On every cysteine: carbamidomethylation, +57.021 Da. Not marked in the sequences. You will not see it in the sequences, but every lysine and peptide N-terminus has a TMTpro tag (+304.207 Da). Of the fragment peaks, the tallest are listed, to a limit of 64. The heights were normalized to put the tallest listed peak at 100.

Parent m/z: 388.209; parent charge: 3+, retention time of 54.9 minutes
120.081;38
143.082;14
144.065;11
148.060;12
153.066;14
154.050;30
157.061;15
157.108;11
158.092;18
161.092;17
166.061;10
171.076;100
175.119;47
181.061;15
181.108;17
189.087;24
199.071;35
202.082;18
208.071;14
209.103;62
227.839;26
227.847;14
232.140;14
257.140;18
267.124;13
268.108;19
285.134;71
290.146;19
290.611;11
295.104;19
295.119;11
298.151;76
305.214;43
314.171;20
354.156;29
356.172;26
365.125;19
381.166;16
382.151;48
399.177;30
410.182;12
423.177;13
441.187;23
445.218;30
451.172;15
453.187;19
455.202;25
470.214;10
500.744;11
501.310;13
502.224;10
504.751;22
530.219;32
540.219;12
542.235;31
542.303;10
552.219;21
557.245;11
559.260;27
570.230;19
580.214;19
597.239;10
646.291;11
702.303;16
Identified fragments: 175.119 is y1, 290.146 is y2, 702.303 is y6, 157.108 is y1-H2O, 158.092 is y1-NH3, 530.219 is y4-H2O, 501.310 is b2-NH3, 305.214 is whole tag
Top candidate: RGPEEDR [0.90]
Share of listed intensity explained: 13%; Backbone bonds with an ion: 3 of 6; Source protein: Eukaryotic translation initiation factor 3 subunit A (EIF3A, Q14152); Order taken from the database: G2-E5

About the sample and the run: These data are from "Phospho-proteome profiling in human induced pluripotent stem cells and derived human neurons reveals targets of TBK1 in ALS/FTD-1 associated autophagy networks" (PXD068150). Derived from Homo sapiens. Sample conditions: method: TMTpro 18-plex, Orbitrap HCD MS2. Proteolysis was carried out with trypsin. Precursors were fragmented using HCD.